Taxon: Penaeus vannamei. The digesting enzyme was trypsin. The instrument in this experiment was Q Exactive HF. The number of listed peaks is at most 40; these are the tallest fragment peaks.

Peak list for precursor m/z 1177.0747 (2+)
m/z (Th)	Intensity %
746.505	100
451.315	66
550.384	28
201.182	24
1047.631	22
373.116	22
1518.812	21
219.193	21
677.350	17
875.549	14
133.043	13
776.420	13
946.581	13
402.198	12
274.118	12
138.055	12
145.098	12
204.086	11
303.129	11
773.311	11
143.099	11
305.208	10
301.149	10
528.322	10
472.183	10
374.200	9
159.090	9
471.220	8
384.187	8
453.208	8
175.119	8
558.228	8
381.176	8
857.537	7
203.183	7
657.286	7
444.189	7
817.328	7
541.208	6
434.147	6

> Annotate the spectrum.
133.043 -> immonium C(cam), 159.090 -> immonium W, 274.118 -> internal-SW, 301.149 -> internal-SGGV, 303.129 -> b4, 373.116 -> internal-C(+57.02)PD, 374.200 -> a5, 384.187 -> b5-18, 402.198 -> b5, 434.147 -> internal-SWC(+57.02), 451.315 -> y1, 471.220 -> b6-18, 472.183 -> internal-PDC(+57.02)V, 550.384 -> y2, 746.505 -> y4, 817.328 -> b8-18, 857.537 -> y5-18, 875.549 -> y5, 946.581 -> y6, 1047.631 -> y7, 1518.812 -> y11

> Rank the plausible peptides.
TSGGVSWC(+57.02)PDC(+57.02)VTAEPVVK(+304.21)
ID confidence: high

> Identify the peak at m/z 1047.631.
Identity of m/z 1047.631: y7 - the last 7 residues (TAEPVVK), charge 1+.

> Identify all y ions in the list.
y1, y2, y4, y5, y6, y7 and y11.

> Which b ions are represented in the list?
b4 and b5.